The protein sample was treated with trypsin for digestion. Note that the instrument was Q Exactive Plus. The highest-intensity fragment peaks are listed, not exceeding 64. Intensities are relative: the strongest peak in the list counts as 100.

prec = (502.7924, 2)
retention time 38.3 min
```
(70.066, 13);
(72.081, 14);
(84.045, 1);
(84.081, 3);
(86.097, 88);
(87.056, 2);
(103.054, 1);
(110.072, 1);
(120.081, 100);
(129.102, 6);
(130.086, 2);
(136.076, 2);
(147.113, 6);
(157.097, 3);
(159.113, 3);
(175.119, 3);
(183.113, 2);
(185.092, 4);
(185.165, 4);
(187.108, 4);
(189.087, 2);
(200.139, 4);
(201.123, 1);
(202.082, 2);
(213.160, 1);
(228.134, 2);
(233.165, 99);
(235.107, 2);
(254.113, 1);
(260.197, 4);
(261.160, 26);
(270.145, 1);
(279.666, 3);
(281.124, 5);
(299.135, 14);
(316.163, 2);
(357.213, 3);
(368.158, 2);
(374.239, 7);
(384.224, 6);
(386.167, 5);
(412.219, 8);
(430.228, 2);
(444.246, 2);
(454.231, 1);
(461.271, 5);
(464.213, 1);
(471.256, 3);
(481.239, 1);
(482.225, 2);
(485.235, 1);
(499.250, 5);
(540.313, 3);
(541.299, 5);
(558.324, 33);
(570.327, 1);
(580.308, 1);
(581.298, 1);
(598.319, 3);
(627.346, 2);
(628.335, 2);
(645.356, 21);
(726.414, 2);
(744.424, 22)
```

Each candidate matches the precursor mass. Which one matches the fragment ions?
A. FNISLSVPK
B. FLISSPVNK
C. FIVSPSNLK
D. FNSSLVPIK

The answer is FIVSPSNLK, option C.

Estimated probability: 99%
Assigned peaks: imm P = 70.066, imm V = 72.081, imm K-NH3 = 84.081, imm L/I = 86.097, imm N = 87.056, imm F = 120.081, y1-H2O = 129.102, y1-NH3 = 130.086, y1 = 147.113, int SP-CO = 157.097, int VS-CO = 159.113, int SP = 185.092, int IV-CO = 185.165, int VS = 187.108, int NL-CO = 200.139, int SN = 202.082, int IV = 213.160, int NL = 228.134, a2 = 233.165, y2 = 260.197, b2 = 261.160, y5^2 = 279.666, int PSN-H2O = 281.124, int PSN = 299.135, y3-NH3 = 357.213, y3 = 374.239, int SPSN = 386.167, int PSNL = 412.219, y4-NH3 = 444.246, y4 = 461.271, y5-H2O = 540.313, y5-NH3 = 541.299, y5 = 558.324, y6-H2O = 627.346, y6-NH3 = 628.335, y6 = 645.356, y7-H2O = 726.414, y7 = 744.424